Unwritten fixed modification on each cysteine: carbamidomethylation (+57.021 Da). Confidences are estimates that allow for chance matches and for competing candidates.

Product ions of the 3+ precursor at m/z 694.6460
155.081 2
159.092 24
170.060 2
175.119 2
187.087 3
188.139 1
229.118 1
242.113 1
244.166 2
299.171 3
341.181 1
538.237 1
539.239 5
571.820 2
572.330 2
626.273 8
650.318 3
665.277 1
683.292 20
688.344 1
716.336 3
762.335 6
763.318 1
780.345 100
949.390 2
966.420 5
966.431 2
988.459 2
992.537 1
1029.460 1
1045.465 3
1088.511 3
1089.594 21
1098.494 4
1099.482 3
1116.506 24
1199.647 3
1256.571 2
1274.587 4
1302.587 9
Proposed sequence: GSGYTLHGTNGAWPGSGFCR
Posterior probability: 0.90
Monoisotopic mass: 2080.9174 Da
Share of listed intensity explained: 81%
Cleavages seen: 8 of 19
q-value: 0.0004
Precursor neutral mass: 2080.916 Da
Residues whose order the peaks leave open: G1-H7, G8-G11, G17-C19
Peaks accounted for:
155.081 2 internal PG
159.092 24 W immonium
170.060 2 unassigned
175.119 2 y1
187.087 3 unassigned
188.139 1 unassigned
229.118 1 unassigned
242.113 1 internal PGS
244.166 2 unassigned
299.171 3 unassigned
341.181 1 unassigned
538.237 1 unassigned
539.239 5 y4
571.820 2 unassigned
572.330 2 unassigned
626.273 8 y5
650.318 3 unassigned
665.277 1 y6-H2O
683.292 20 y6
688.344 1 a7
716.336 3 b7
762.335 6 y7-H2O
763.318 1 y7-NH3
780.345 100 y7
949.390 2 y8-NH3
966.420 5 y8
966.431 2 unassigned
988.459 2 unassigned
992.537 1 unassigned
1029.460 1 unassigned
1045.465 3 b11
1088.511 3 a12
1089.594 21 unassigned
1098.494 4 b12-H2O
1099.482 3 b12-NH3
1116.506 24 b12
1199.647 3 unassigned
1256.571 2 unassigned
1274.587 4 a13
1302.587 9 b13

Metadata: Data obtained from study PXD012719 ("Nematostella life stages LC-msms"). The biological material was derived from Nematostella vectensis. Proteins were cut into peptides with trypsin. The instrument used was Q Exactive. Processing: isotope clusters collapsed and converted to charge 1; other peaks left as measured.